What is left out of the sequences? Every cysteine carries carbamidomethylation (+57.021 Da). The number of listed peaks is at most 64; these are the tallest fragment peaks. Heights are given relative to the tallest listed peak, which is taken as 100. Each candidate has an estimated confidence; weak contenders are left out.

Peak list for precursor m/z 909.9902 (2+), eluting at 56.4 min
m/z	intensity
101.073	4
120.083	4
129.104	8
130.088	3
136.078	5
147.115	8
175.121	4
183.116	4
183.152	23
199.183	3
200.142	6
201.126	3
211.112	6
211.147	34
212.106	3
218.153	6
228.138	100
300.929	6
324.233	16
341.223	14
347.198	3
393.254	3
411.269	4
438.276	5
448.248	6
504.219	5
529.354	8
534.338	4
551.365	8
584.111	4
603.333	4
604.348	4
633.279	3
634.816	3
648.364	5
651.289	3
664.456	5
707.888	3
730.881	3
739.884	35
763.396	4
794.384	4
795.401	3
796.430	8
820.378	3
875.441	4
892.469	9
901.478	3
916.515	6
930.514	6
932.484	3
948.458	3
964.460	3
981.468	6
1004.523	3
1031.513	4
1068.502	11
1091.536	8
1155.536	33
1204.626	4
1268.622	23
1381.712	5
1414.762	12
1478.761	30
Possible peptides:
* LNIPIISSAM[Oxidation]DTVTEAK (confident)
Calculated monoisotopic mass: 1817.9445 Da | Mass error: +11.7 ppm | Bond coverage: 13 of 16 | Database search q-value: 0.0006 | Protein: Inosine-5'-monophosphate dehydrogenase (guaB, A0A1D2KFH5) | Residues: 42-58 | Taxon: Brochothrix thermosphacta
Explained peaks:
147.115 → y1+
218.153 → y2+
347.198 → y3+
448.248 → y4+
648.364 → y6+
763.396 → y7+
981.468 → y9+
1068.502 → y10+
1155.536 → y11+
1268.622 → y12+
634.816 → y12++
1381.712 → y13+
1478.761 → y14+
739.884 → y14++
796.430 → y15++
228.138 → b2+
341.223 → b3+
438.276 → b4+
551.365 → b5+
664.456 → b6+
129.104 → y1-H2O+
130.088 → y1-NH3+
201.126 → y2-NH3+
1091.536 → y11-CH4SO+
1204.626 → y12-CH4SO+
1414.762 → y14-CH4SO+
707.888 → y14-CH4SO++
730.881 → y14-H2O++
211.112 → b2-NH3+
534.338 → b5-NH3+
200.142 → a2+
901.478 → precursor-NH3++
183.152 → IP-CO internal
211.147 → IP internal
324.233 → IPI internal
411.269 → PIIS internal

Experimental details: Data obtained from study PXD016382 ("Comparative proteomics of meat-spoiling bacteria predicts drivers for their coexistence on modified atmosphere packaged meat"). Recorded for this sample: material: bacterial cells; medium: meat simulation medium; time: exponential growth phase. Digestion protease: trypsin. Fragmentation: HCD; instrument: Q Exactive HF-X.